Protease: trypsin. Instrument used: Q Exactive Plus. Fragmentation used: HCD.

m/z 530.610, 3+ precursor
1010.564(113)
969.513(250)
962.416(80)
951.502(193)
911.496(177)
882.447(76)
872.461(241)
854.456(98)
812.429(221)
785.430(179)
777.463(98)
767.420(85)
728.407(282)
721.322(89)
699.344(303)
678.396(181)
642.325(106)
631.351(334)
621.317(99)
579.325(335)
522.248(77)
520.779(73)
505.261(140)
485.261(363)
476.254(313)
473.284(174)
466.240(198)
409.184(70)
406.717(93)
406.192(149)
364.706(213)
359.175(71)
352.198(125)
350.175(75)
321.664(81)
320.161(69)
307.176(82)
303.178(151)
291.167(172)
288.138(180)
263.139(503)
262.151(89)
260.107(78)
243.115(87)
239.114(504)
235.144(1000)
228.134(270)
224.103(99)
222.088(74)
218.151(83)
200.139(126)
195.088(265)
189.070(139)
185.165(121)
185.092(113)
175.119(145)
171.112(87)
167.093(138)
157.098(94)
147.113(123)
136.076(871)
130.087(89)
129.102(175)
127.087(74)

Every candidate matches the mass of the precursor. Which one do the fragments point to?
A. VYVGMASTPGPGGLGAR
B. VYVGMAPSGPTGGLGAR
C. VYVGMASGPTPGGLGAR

Best fit: B
b and y ion matches: 8 for A, 12 for B and 10 for C.

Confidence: 99%
Labelled peaks: internal VG-CO (129.102), imm(Y) (136.076), internal VG (157.098), internal GL (171.112), y1 (175.119), internal PS (185.092), internal GM (189.070), internal GGL (228.134), a2 (235.144), internal GMA (260.107), b2 (263.139), internal VGM (288.138), y3 (303.178), y7-H2O 2+ (307.176), internal YVG (320.161), internal VGMA (359.175), y8 2+ (364.706), y5 (473.284), y11-H2O 2+ (476.254), y11 2+ (485.261), y12 2+ (520.779), y7 (631.351), y8 (728.407), y9-H2O (767.420), y9 (785.430), y10-H2O (854.456), y10 (872.461), y11-H2O (951.502), y11 (969.513)